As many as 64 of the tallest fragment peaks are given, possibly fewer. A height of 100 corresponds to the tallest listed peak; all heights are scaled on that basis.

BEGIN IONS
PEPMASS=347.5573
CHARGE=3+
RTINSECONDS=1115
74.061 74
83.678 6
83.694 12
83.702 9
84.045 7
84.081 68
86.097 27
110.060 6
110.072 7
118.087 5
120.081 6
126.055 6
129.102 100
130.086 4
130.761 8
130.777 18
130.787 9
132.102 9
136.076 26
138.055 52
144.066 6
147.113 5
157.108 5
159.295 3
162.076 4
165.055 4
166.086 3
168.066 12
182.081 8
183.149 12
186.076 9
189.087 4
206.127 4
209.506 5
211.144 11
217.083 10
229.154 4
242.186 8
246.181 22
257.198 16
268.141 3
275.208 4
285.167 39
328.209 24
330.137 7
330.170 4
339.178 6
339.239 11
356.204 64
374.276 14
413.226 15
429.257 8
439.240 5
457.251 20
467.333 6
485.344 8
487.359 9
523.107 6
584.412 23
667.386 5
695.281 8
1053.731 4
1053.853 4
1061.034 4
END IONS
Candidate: RQATPLKKV, high
Monoisotopic mass: 1039.6502 Da
Explained intensity: 48%
Cleavages seen: 7 of 8
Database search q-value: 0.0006
Observed mass: 1039.650 Da
Order taken from the database: R1-Q2
Fragment assignments: 74.061 -> immonium T | 84.045 -> immonium Q-NH3 | 84.081 -> immonium K-NH3 | 86.097 -> immonium L/I | 118.087 -> y1 | 229.154 -> y2-NH3 | 246.181 -> y2 | 268.141 -> b2-NH3 | 285.167 -> b2 | 328.209 -> a3 | 339.178 -> b3-NH3 | 339.239 -> int PLK | 356.204 -> b3 | 374.276 -> y3 | 429.257 -> a4 | 439.240 -> b4-H2O | 457.251 -> b4 | 467.333 -> int PLKK | 487.359 -> y4 | 584.412 -> y5 | 667.386 -> b6

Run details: The sample comes from Homo sapiens. Conditions of this sample: material: leukemic blasts; clinical group: acute myeloid leukemia; extract: MHC class I peptides. Keep in mind that nobody digested this sample with a protease before measuring it. The mass spectrometer was Q Exactive HF.